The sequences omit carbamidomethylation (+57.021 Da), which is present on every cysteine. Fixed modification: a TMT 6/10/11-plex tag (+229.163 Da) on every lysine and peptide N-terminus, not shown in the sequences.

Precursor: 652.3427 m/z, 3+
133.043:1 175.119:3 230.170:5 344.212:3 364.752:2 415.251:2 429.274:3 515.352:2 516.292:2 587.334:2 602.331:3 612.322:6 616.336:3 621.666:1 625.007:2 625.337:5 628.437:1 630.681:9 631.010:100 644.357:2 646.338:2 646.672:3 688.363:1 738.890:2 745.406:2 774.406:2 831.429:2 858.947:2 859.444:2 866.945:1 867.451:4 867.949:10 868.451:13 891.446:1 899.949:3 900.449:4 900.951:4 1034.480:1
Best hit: NATAGTCEEM[Oxidation]IKR 45% or NATAGTCEEM[Oxidation]LKR 45%
Precursor neutral mass: 1954.006 Da
Peak annotations, taking the likeliest candidate: imm C(cam) at 133.043; y(1) at 175.119; intact tag at 230.170; b(1) at 344.212; b(2) at 415.251; y(2)-17 at 515.352; b(3) at 516.292; b(4) at 587.334; y(3)-17 at 628.437; p-64^3+ at 631.010; b(5) at 644.357; p-18^3+ at 646.338; p-17^3+ at 646.672; b(6) at 745.406; b(8) at 1034.480

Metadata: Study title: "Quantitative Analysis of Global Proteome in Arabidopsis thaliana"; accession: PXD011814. The biological source of the sample is Arabidopsis thaliana. The sample: material: seedling. Peptides were produced with trypsin as the protease. Instrument: Q Exactive; fragmentation: HCD.